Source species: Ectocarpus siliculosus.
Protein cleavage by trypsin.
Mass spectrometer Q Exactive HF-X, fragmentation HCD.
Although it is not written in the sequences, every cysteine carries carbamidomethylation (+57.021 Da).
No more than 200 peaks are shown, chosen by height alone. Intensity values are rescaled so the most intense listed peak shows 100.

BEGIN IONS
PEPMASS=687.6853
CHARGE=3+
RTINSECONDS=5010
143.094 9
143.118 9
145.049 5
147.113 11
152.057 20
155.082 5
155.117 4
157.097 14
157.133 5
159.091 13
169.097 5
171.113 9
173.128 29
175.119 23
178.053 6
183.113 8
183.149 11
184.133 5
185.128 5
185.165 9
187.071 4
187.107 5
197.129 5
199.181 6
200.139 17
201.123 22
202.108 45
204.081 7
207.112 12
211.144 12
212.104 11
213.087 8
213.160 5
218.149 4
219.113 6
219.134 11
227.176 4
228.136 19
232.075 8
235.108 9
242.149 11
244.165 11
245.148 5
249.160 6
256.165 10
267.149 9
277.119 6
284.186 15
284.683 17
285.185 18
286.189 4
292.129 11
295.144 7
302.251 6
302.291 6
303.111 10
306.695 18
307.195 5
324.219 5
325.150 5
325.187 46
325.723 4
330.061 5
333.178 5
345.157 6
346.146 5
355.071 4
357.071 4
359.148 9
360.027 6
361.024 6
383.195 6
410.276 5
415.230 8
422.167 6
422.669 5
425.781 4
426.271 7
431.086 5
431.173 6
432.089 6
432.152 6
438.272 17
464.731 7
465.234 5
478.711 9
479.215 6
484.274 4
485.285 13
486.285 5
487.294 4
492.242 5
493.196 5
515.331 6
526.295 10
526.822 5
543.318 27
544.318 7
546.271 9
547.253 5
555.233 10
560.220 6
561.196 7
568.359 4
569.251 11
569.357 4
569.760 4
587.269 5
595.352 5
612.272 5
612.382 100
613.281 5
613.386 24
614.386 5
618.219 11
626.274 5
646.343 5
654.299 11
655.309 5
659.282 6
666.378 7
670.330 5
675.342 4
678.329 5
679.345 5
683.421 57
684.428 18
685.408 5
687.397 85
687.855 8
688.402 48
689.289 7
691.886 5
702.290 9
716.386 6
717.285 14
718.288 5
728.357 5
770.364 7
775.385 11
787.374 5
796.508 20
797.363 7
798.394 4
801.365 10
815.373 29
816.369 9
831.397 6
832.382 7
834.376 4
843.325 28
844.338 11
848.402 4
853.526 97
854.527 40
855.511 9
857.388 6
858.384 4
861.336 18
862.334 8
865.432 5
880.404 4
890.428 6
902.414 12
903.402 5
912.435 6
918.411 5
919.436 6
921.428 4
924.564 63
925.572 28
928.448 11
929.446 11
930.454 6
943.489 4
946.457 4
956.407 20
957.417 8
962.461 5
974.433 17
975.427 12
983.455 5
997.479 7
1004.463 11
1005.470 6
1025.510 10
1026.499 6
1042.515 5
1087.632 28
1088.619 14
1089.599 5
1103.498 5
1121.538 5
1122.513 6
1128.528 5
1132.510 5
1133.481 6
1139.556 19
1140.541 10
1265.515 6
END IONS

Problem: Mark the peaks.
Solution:
| m/z | ion |
|---|---|
| 175.119 | y1 |
| 515.331 | y4 |
| 612.382 | y5 |
| 306.695 | y5^2 |
| 683.421 | y6 |
| 796.508 | y7 |
| 853.526 | y8 |
| 924.564 | y9 |
| 1087.632 | y10 |
| 232.075 | b2 |
| 303.111 | b3 |
| 432.152 | b4 |
| 561.196 | b5 |
| 618.219 | b6 |
| 717.285 | b7 |
| 861.336 | b9 |
| 974.433 | b10 |
| 595.352 | y5-NH3 |
| 843.325 | b9-H2O |
| 956.407 | b10-H2O |
| 204.081 | a2 |
| 689.289 | a7 |
| 242.149 | internal AGL |
| 292.129 | internal YAG |
| 325.187 | internal PNI |
| 438.272 | internal PNIL |
| 307.195 | y5^2 M+1 |
| 613.386 | y5 M+1 |
| 614.386 | y5 M+2 |
| 684.428 | y6 M+1 |
| 718.288 | b7 M+1 |
| 854.527 | y8 M+1 |
| 862.334 | b9 M+1 |
| 925.572 | y9 M+1 |
| 957.417 | b10-H2O M+1 |

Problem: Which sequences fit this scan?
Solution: CAAEEGVGSLYAGLAPNILR
Confidence in the match: 0.99

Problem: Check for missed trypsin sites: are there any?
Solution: None.

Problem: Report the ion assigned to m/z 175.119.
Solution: m/z 175.119 = y1; the last residue (R), charge 1+.

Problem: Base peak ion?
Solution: For m/z 612.382, the assignment is y5: the last 5 residues (PNILR), charge 1+.